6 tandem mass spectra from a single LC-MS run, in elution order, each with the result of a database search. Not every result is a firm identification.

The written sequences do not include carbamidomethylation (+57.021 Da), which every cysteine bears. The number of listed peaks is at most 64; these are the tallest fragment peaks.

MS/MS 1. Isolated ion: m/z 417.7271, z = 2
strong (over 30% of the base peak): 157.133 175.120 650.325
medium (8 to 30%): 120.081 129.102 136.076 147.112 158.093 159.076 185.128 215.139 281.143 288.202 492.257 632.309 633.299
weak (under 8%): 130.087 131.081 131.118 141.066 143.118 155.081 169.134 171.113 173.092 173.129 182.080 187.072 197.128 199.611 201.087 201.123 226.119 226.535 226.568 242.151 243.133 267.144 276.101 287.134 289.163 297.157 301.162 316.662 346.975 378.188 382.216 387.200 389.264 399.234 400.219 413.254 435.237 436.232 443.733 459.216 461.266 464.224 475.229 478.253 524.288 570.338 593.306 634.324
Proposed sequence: AIGTGPYR (99%)
Precursor mass error: +0.1 ppm; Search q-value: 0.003; Protein match: ABC-type dipeptide transport system, periplasmic component (Ferpe_2007, H9UEW1); Cleavage: one end was not made by the enzyme; Order not fixed by the main ion series: P6-Y7
Fragment assignments:
* 131.081 = int(GT-CO)
* 136.076 = imm(Y)
* 141.066 = int(GT-H2O)
* 143.118 = int(IG-CO)
* 155.081 = int(GP)
* 157.133 = a2+
* 158.093 = y1-NH3+
* 159.076 = int(GT)
* 171.113 = int(IG)
* 175.120 = y1+
* 185.128 = b2+
* 242.151 = b3+
* 297.157 = y5++
* 316.662 = y6-H2O++
* 382.216 = y7++
* 400.219 = b5+
* 435.237 = y3+
* 475.229 = y4-NH3+
* 492.257 = y4+
* 593.306 = y5+
* 632.309 = y6-H2O+
* 633.299 = y6-NH3+
* 650.325 = y6+

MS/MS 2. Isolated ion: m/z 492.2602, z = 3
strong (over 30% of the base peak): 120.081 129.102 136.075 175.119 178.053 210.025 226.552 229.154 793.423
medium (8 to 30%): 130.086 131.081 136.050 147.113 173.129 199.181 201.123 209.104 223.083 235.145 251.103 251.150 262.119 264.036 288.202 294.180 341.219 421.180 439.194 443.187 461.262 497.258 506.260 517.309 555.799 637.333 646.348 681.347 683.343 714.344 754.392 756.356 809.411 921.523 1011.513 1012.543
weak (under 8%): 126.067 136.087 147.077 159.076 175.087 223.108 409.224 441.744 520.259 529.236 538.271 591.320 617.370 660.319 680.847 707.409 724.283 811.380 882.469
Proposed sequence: LSYVEKAHEEIR with an M+1 precursor (99%)
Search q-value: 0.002; Protein match: Zn-dependent protease-like protein (Ferpe_1908, H9UEL4); Order not fixed by the main ion series: H8-E10
Fragment assignments:
* 136.075 = imm(Y)
* 173.129 = a2+
* 175.119 = y1+
* 201.123 = b2+
* 288.202 = y2+
* 441.744 = y7++
* 497.258 = y8-H2O++
* 506.260 = y8++
* 520.259 = b9-H2O++
* 555.799 = y9++
* 637.333 = y10++
* 680.847 = y11++
* 681.347 = y11++ iso1
* 683.343 = y5+
* 754.392 = y6+
* 882.469 = y7+
* 1011.513 = y8+

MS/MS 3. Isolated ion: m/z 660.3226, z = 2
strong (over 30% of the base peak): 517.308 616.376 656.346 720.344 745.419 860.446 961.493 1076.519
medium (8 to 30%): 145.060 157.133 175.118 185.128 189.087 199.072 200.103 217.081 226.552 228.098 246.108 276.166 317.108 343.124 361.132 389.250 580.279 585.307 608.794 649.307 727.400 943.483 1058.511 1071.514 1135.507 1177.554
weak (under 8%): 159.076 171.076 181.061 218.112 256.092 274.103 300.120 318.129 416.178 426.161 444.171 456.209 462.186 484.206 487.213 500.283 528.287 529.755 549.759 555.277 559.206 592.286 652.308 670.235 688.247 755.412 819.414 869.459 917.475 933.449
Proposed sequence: IASDNVAGGAM(ox)AAR (90%)
Precursor mass error: +0.5 ppm; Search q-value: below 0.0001; Protein match: Monosaccharide ABC transporter substrate-binding protein, CUT2 family (Ferpe_0154, H9U9W4); Cleavage: one end was not made by the enzyme; Order not fixed by the main ion series: I1-A2, S3-D4, G9-A13
Fragment assignments:
* 157.133 = a2+
* 175.118 = y1+
* 185.128 = b2+
* 484.206 = b5-NH3+
* 528.287 = y6-CH4SO+
* 585.307 = y7-CH4SO+
* 592.286 = y6+
* 649.307 = y7+
* 656.346 = y8-CH4SO+
* 720.344 = y8+
* 755.412 = y9-CH4SO+
* 819.414 = y9+
* 869.459 = y10-CH4SO+
* 933.449 = y10+
* 1071.514 = y12-CH4SO+
* 1135.507 = y12+

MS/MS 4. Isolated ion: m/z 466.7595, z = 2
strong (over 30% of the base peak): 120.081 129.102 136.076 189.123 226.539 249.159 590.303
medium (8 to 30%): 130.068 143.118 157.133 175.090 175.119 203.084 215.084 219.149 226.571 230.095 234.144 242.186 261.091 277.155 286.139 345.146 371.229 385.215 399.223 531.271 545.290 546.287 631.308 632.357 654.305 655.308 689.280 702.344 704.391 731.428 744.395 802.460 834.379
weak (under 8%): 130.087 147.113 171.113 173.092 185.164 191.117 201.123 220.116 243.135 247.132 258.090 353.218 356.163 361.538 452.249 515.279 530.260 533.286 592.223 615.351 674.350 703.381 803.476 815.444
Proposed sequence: IKEIMEAV (70%)
Fragment assignments:
* 171.113 = y2-H2O+
* 189.123 = y2+
* 234.144 = b4-NH3++
* 242.186 = b2+
* 353.218 = b3-H2O+
* 371.229 = b3+
* 615.351 = b5+
* 744.395 = b6+

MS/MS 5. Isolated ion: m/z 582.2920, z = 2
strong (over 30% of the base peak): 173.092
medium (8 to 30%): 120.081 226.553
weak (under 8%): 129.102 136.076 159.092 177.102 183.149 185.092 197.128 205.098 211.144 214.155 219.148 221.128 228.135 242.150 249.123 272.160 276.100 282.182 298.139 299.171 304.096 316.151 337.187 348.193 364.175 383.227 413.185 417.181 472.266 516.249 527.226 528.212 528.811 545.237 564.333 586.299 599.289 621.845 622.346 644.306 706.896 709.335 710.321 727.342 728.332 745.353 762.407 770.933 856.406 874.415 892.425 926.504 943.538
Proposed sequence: QLGMDVTFVPG (99%)
Precursor mass error: +0.2 ppm; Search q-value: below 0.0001; Protein match: ABC-type dipeptide transport system, periplasmic component (Ferpe_1837, H9UEE5); Cleavage: one end was not made by the enzyme; Order not fixed by the main ion series: Q1-L2, M4-D5, P10-G11
Fragment assignments:
* 120.081 = imm(F)
* 173.092 = y2+
* 197.128 = int(VP)
* 214.155 = a2+
* 221.128 = int(TF-CO)
* 242.150 = b2+
* 249.123 = int(TF)
* 272.160 = y3+
* 298.139 = int(DVT-H2O)
* 299.171 = b3+
* 304.096 = int(GMD)
* 316.151 = int(DVT)
* 348.193 = int(VTF)
* 413.185 = b4-NH3+
* 417.181 = int(LGMD)
* 527.226 = b5-H2O+
* 528.212 = b5-NH3+
* 545.237 = b5+
* 644.306 = b6+
* 727.342 = b7-H2O+
* 728.332 = b7-NH3+
* 745.353 = b7+
* 874.415 = b8-H2O+
* 892.425 = b8+

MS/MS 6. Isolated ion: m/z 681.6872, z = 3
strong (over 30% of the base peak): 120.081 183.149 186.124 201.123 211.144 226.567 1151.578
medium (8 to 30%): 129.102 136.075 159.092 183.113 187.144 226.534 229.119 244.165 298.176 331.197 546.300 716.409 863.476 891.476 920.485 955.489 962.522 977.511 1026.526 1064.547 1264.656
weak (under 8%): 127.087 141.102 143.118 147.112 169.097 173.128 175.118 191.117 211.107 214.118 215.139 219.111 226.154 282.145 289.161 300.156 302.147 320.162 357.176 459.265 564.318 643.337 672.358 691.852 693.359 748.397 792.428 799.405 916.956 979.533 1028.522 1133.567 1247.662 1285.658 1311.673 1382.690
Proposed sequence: EVAFTLADGIAYVEAAM(ox)KK (99%)
Precursor mass error: +0.2 ppm; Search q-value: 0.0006; Protein match: methylmalonyl-CoA mutase (Ferpe_2025, H9UEX9); Cleavage: one end was not made by the enzyme; Order not fixed by the main ion series: E1-V2, F4-T5, D8-I10, A15-K18
Fragment assignments:
* 120.081 = imm(F)
* 129.102 = y1-H2O+
* 136.075 = imm(Y)
* 147.112 = y1+
* 201.123 = a2+
* 211.107 = b2-H2O+
* 229.119 = b2+
* 282.145 = b3-H2O+
* 300.156 = b3+
* 302.147 = int(AFT-H2O)
* 320.162 = int(AFT)
* 357.176 = int(LADG)
* 564.318 = y5+
* 643.337 = b6-H2O+
* 691.852 = y13++
* 693.359 = y6+
* 748.397 = y14++
* 792.428 = y7+
* 955.489 = y8+
* 1026.526 = y9+
* 1247.662 = y12-CH4SO+
* 1311.673 = y12+
* 1382.690 = y13+

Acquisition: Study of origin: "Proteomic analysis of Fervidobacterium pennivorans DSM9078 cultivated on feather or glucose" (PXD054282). Sample organism: Fervidobacterium pennivorans DSM 9078. Recorded for this sample: strain: DSM 9078; genome: CP003260. Cleavage enzyme: trypsin. Instrument used: Orbitrap Exploris 480.